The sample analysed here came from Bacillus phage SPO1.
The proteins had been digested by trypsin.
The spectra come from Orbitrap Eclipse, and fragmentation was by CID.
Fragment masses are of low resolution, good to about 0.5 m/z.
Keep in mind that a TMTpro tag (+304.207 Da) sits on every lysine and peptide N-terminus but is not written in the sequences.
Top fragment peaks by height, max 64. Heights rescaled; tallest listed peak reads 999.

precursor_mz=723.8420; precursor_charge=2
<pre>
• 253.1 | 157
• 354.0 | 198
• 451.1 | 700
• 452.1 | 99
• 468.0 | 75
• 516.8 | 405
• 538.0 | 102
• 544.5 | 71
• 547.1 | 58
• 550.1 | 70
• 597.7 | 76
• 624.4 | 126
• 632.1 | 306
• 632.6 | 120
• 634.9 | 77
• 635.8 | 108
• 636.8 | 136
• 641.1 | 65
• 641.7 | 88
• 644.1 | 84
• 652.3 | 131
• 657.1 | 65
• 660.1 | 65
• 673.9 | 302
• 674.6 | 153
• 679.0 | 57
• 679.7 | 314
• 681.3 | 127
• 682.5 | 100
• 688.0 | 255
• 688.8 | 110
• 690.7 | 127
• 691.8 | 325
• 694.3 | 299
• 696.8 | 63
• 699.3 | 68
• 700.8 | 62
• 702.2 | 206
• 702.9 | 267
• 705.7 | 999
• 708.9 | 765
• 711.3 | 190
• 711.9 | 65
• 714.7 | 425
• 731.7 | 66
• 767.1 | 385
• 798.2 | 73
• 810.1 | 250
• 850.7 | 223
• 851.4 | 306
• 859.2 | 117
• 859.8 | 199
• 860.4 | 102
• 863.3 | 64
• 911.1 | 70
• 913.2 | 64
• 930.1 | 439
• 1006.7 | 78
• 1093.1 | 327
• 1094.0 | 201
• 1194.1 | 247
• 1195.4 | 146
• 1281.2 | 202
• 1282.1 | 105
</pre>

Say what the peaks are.
* 354.0 = y3+ +TSM[+15.9949]
* 516.8 = y4+ +Y
* 468.0 = b1+ +Y
* 767.1 = b4+ +DLA
* 930.1 = b5+ +Y
* 1093.1 = b6+ +Y
* 1194.1 = b7+ +T
* 1281.2 = b8+ +S
* 714.7 = p-H2O++
* 1094.0 = b6+ M+1
* 1282.1 = b8+ M+1

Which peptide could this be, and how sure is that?
YDLAYYTSM[+15.9949]
Assignment confidence: near certain, 99%
Next best: none